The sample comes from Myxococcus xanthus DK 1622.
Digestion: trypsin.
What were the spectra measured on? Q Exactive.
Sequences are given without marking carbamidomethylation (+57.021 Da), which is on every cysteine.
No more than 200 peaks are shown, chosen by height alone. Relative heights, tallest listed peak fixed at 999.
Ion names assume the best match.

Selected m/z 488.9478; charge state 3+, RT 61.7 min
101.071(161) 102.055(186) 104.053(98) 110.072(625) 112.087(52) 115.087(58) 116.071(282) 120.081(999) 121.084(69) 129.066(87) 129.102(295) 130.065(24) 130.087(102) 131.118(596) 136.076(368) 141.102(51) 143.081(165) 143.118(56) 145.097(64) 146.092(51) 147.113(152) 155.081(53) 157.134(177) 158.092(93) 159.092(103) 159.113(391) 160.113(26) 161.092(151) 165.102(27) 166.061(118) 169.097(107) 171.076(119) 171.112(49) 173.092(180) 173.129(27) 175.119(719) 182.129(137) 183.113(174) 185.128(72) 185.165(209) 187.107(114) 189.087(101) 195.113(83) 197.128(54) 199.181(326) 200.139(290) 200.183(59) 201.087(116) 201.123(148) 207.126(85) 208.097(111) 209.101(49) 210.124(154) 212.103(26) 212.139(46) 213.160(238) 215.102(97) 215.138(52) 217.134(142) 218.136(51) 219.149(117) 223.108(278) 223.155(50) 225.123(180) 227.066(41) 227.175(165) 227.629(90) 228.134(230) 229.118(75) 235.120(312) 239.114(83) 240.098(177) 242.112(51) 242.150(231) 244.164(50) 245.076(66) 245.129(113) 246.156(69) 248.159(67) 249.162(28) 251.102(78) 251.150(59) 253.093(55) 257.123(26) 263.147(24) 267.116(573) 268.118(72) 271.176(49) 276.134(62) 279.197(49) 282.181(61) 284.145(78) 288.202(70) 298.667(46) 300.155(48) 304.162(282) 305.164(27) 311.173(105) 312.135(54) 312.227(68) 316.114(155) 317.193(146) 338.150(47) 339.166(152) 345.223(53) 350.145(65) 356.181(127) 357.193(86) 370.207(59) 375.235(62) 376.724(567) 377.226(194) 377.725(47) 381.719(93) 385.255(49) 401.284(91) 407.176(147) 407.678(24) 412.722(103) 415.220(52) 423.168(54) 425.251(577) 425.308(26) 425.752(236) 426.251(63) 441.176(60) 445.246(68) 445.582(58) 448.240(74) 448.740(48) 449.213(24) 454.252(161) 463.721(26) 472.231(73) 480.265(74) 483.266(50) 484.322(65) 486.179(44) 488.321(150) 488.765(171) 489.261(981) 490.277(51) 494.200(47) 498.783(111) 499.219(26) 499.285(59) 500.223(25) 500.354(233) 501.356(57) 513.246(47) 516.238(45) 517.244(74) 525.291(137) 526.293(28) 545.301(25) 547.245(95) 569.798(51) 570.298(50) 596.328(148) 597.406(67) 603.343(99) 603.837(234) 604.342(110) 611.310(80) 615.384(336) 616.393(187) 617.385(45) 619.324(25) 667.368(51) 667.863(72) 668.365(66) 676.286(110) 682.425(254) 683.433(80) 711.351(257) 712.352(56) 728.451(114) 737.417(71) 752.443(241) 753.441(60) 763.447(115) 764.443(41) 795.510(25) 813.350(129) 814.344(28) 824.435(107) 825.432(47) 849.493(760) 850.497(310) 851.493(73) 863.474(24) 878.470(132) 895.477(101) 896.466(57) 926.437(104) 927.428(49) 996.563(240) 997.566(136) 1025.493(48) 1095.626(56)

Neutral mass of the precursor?
1463.822 Da, i.e. (m/z − 1.00728) × 3.

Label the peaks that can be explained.
y1: 175.119
y2: 288.202
y3: 401.284
y4: 500.354
y5: 615.384
y6: 752.443
y6++: 376.724
y7: 849.493
y7++: 425.251
y8: 996.563
y8++: 498.783
y9: 1095.626
b2: 242.150
b3: 370.207
y1-NH3: 158.092
y2-NH3: 271.176
y10-H2O++: 603.343
y10-NH3++: 603.837
y11-H2O++: 667.368
y11-NH3++: 667.863
b2-NH3: 225.123
internal PHD: 350.145
internal PHDV: 449.213
imm Q: 101.071
imm H: 110.072
imm R-NH3: 112.087
imm F: 120.081
imm F 13C: 121.084
y6++ 13C: 377.226
y6++ 13C2: 377.725
y7++ 13C: 425.752
y7++ 13C2: 426.251
y8++ 13C: 499.285
y4 13C: 501.356
y10-NH3++ 13C: 604.342
y11-NH3++ 13C: 668.365
y6 13C: 753.441
y7 13C: 850.497
y7 13C2: 851.493
y8 13C: 997.566

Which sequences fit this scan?
* LQQVFPHDVLLR - 99%

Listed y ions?
y1, y2, y3, y4, y5, y6, y7, y8 and y9.